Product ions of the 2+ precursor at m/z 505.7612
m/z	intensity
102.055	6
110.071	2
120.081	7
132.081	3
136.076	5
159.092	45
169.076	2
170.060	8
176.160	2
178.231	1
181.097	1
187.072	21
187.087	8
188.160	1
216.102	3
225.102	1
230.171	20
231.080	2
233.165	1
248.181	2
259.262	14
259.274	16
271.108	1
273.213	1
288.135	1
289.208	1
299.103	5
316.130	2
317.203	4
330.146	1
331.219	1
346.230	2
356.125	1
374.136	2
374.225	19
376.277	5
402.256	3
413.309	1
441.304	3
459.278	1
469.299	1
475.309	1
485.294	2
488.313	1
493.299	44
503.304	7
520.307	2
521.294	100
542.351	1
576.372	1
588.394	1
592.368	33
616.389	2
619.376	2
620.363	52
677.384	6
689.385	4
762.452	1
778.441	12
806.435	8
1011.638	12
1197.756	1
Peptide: (tmt)-SGFVWEG
Certainty: strong, 90%
Theoretical neutral mass: 1009.5072 Da | Share of listed intensity explained: 72% | Bonds covered: 5 of 6 | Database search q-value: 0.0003 | Protein: Probable metallo-hydrolase YhfI (yhfI, O07607) | Protein positions: 238-244 | Precursor neutral mass: 1009.508 Da | Order taken from the database: E6-G7
Peak assignments: 521.294 -> b3; 620.363 -> b4; 159.092 -> Imm-W; 493.299 -> a3; 592.368 -> a4; 187.072 -> y2-H2O; 230.171 -> whole tag; 374.225 -> b2; 778.441 -> a5; 806.435 -> b5; 120.081 -> Imm-F; 102.055 -> Imm-E; 317.203 -> b1; 316.130 -> int WE; 346.230 -> a2; 288.135 -> int WE-CO; 289.208 -> a1

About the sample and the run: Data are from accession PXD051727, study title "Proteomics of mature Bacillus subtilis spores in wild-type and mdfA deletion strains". The sample was sourced from Bacillus subtilis PY79. Sample conditions: strain: PY79; material: mature spores; extract: high pH reversed-phase peptide fraction; fraction: 4. The digestion used trypsin. Measurements were performed with Orbitrap Fusion as the instrument.